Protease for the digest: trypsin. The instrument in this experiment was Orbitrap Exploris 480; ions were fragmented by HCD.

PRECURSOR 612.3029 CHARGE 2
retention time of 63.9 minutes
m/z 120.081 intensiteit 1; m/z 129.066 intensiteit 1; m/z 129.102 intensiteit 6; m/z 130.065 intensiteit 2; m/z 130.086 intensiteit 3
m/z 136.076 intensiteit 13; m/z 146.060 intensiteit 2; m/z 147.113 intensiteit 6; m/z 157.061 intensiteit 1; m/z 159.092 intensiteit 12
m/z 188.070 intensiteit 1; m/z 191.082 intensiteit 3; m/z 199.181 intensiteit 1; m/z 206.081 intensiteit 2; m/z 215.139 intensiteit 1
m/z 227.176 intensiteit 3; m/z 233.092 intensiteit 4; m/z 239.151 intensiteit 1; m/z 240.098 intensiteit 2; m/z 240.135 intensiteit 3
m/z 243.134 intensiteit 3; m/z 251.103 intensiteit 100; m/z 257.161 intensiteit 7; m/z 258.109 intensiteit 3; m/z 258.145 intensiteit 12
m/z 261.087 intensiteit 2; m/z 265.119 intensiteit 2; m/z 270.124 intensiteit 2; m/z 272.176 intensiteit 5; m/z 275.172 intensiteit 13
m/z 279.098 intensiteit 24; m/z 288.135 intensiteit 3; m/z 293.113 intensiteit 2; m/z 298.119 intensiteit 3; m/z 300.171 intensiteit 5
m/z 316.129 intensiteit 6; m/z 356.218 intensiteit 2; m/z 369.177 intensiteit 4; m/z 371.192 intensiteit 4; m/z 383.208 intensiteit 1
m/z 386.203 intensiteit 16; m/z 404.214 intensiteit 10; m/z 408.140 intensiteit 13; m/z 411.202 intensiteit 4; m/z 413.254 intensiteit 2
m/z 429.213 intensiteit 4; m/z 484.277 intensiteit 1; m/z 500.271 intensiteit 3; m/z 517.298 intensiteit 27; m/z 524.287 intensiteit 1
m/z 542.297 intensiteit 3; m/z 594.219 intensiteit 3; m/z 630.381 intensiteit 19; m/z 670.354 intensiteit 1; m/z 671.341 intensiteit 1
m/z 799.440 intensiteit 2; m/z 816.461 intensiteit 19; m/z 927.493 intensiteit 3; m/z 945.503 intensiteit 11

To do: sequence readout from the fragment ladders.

Precursor m/z 612.3029 at 2+ works out to 1222.591 Da neutral mass.

y series from the C-terminal end, starting value H2O + H+ (19.018):
y1 147.113: +128.095 = K
y2 275.172: +128.059 = Q
y3 404.214: +129.042 = E
y4 517.298: +113.084 = L/I
y5 630.381: +113.083 = L/I
y6 816.461: +186.080 = W
y7 945.503: +129.042 = E
Taking the last y ion from MH+ leaves 278.10 = possibly D + Y, or F + M, or M + M(+15.99) (order not shown)

Starting from a proton (1.007), the b series reads from the N-terminus:
b2 279.098: +278.091 = possibly D + Y, or F + M, or M + M(+15.99) (order not shown)
b3 408.140: +129.042 = E
b4 594.219: +186.079 = W

Putting the steps together: <278.091>EWLLEQK. This is not a full sequence. L stands for leucine or isoleucine, which have the same mass.

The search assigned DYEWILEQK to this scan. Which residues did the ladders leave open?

- DY: calculated 278.090, observed 278.091
Whole peptide: calculated 1222.587 Da, measured 1222.591.

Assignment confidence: 99%
Peak assignments:
  129.102 y1-H2O
  130.086 y1-NH3
  136.076 imm. Y
  147.113 y1
  159.092 imm. W
  199.181 int. IL-CO
  215.139 int. LE-CO
  227.176 int. IL
  240.098 int. EQ-H2O
  243.134 int. LE
  251.103 a2
  257.161 y2-H2O
  258.109 int. EQ
  258.145 y2-NH3
  261.087 b2-H2O
  265.119 int. YE-CO
  272.176 int. WI-CO
  275.172 y2
  279.098 b2
  288.135 int. EW-CO
  293.113 int. YE
  298.119 int. EW-H2O
  300.171 int. WI
  316.129 int. EW
  356.218 int. ILE
  371.192 int. LEQ
  386.203 y3-H2O
  404.214 y3
  408.140 b3
  411.202 int. EWI-H2O
  413.254 int. WIL
  429.213 int. EWI
  484.277 int. ILEQ
  500.271 y4-NH3
  517.298 y4
  542.297 int. EWIL
  594.219 b4
  630.381 y5
  799.440 y6-NH3
  816.461 y6
  927.493 y7-H2O
  945.503 y7